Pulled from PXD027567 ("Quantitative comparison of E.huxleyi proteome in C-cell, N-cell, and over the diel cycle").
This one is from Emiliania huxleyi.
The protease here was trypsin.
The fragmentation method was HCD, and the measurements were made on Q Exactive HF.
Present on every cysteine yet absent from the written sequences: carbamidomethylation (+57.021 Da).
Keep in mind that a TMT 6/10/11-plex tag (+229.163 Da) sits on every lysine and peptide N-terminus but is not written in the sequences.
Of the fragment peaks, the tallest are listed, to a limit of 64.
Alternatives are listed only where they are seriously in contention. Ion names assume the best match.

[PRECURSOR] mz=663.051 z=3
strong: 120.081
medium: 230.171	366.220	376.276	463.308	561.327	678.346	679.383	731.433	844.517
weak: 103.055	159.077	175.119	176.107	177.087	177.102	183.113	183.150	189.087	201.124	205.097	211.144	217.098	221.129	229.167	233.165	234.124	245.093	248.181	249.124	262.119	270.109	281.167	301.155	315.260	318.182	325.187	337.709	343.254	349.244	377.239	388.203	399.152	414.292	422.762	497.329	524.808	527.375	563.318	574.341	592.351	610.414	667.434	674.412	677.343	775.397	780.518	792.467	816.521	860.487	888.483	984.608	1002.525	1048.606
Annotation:
376.276 y1 +K
463.308 y2 +S
592.351 y3 +E
679.383 y4 +S
792.467 y5 +L
343.254 b1 +L
414.292 b2 +A
561.327 b3 +M[+15.9949]
674.412 b4 +L
731.433 b5 +G
844.517 b6 +L
1048.606 b8 +FG
574.341 y3-H2O
497.329 b3-CH4SO
610.414 b4-CH4SO
667.434 b5-CH4SO
780.518 b6-CH4SO
984.608 b8-CH4SO
315.260 a1
816.521 a6
177.102 internal FG-CO
183.113 internal LS-H2O
201.124 internal LS
205.097 internal FG
318.182 internal GLF
120.081 imm F
230.171 cleaved tag
Peptide call: LAM[+15.9949]LGLFGFLSESK (0.99)
PTMs: oxidation on M3 | Molecular formula: C87[13C]8H153N17[15N]2O24S | Intensity explained: 67% | Bond coverage: 12 of 13 | Taxon: Emiliania huxleyi | Precursor neutral mass: 1986.131 Da | Stretches of unproven order: F7-G8